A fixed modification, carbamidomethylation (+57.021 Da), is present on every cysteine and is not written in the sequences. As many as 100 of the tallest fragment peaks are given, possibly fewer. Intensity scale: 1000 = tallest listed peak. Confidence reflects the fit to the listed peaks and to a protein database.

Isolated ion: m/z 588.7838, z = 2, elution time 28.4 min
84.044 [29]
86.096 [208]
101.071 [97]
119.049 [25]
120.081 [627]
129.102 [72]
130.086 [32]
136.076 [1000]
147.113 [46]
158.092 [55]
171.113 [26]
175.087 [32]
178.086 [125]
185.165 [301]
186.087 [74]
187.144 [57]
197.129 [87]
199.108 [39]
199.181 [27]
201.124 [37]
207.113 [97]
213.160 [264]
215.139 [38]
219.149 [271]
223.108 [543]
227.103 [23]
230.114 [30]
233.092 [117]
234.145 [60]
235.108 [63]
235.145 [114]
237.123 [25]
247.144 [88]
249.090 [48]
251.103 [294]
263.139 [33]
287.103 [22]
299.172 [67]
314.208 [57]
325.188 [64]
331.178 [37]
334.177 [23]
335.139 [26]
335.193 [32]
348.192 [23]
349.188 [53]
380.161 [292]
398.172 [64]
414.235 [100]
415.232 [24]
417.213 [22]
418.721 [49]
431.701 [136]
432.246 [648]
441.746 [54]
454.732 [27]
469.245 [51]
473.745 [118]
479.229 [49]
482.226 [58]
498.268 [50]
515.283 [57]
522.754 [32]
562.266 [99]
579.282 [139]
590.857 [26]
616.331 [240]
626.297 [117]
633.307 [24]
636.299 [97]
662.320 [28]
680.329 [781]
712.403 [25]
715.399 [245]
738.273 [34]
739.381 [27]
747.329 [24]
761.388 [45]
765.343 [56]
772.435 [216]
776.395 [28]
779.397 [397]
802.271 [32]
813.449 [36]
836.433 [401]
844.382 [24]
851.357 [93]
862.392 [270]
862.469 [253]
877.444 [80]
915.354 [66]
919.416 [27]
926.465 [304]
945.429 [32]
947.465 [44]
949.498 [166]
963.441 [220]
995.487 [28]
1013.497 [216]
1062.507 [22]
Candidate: YSFVTM[+15.9949]PTSK, probability 99%
Elemental formula: C53H81N11O17S; Monoisotopic mass: 1175.5533 Da; Precursor mass error: -0.2 ppm; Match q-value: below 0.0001; Precursor neutral mass: 1175.553 Da
Marked peaks: 147.11 y1+, 234.15 y2+, 335.19 y3+, 432.25 y4+, 579.28 y5+, 680.33 y6+, 779.40 y7+, 926.47 y8+, 1013.50 y9+, 251.10 b2+, 398.17 b3+, 129.10 y1-H2O+, 130.09 y1-NH3+, 414.24 y4-H2O+, 515.28 y5-CH4SO+, 616.33 y6-CH4SO+, 662.32 y6-H2O+, 715.40 y7-CH4SO+, 761.39 y7-H2O+, 862.47 y8-CH4SO+, 454.73 y8-H2O++, 949.50 y9-CH4SO+, 995.49 y9-H2O+, 233.09 b2-H2O+, 380.16 b3-H2O+, 479.23 b4-H2O+, 223.11 a2+, 171.11 int. PT-CO, 199.11 int. PT, 201.12 int. VT, 207.11 int. SF-CO, 219.15 int. FV-CO, 235.11 int. SF, 247.14 int. FV, 249.09 int. TM[+15.9949], 334.18 int. SFV, 348.19 int. FVT, 120.08 F immonium, 136.08 Y immonium
Probable co-eluting peptide: NALTTLPM[+15.9949]GGGK [z=2] - 186.09 b2+, 299.17 b3+, 562.27 y6+, 776.40 y8+, 877.44 y9+

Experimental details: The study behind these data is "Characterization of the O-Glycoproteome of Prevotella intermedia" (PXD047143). The sample derives from Prevotella intermedia ATCC 25611 = DSM 20706. Recorded for this sample: strain: ATCC 25611. The digesting enzyme was trypsin. The instrument used was Orbitrap Fusion Lumos.